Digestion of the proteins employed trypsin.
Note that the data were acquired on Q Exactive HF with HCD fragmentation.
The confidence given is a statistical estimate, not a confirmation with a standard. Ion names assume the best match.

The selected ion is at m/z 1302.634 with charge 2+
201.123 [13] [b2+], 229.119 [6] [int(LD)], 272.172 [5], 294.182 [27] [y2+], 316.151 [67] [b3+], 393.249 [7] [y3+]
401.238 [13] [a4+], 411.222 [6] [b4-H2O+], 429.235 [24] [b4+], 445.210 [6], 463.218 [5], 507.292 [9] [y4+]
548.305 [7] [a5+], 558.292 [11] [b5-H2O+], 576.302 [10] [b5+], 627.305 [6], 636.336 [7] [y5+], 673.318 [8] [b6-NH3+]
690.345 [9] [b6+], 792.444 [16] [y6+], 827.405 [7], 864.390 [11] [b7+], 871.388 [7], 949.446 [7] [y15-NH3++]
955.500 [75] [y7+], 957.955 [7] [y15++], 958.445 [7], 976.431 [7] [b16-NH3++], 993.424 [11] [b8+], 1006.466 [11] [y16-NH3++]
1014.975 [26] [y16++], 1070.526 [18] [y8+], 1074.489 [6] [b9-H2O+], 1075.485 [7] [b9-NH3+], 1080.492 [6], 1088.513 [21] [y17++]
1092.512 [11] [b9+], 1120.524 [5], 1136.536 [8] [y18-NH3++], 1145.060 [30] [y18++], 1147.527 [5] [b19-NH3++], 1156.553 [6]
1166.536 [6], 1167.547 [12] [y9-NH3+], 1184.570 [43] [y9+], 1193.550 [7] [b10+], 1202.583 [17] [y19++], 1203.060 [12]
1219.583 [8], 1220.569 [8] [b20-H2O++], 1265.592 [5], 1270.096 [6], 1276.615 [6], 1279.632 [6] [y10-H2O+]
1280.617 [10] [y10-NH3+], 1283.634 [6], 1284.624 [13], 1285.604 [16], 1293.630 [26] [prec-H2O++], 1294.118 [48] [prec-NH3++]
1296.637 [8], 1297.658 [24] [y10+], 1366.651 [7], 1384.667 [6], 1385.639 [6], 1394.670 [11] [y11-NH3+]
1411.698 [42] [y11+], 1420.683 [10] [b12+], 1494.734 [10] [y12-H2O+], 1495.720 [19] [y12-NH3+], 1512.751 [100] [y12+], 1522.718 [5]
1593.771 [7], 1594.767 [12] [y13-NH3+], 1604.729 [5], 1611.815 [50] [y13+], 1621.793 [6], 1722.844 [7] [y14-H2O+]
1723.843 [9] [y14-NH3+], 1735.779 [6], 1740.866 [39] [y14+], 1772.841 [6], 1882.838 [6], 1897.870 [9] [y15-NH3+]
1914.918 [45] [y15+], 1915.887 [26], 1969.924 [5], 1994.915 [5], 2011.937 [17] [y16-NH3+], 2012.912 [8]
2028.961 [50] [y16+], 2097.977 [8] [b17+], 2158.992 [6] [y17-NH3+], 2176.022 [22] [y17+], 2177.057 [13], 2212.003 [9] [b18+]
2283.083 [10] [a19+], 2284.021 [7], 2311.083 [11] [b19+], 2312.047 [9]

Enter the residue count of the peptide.
Residue count: 21.

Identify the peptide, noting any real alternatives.
SLDLFNC[Propionamide]EVTNLNDYRENVFK (90%)